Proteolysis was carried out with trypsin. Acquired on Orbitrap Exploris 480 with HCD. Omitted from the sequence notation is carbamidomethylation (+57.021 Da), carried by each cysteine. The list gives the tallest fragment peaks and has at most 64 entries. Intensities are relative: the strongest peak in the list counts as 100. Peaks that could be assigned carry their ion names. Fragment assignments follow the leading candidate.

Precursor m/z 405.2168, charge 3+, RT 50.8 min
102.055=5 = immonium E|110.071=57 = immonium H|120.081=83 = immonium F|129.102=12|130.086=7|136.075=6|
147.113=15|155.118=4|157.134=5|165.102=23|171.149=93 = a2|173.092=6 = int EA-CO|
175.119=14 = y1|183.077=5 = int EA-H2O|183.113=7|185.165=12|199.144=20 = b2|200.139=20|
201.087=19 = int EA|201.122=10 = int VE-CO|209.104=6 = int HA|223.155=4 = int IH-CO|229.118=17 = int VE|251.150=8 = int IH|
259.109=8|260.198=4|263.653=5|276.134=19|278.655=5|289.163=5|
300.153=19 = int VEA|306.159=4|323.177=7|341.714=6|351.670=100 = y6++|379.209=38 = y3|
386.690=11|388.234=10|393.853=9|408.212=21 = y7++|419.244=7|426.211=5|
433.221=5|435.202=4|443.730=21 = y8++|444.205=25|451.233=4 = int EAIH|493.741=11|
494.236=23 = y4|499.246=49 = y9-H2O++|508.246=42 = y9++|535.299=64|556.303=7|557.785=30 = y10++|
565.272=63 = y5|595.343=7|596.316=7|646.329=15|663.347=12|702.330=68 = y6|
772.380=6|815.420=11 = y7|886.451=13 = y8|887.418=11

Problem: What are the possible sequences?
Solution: VVEAIHADFGR (near certain, 99%)

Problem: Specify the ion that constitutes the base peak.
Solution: Identity of m/z 351.670: y6++ - the last 6 residues (HADFGR), charge 2+.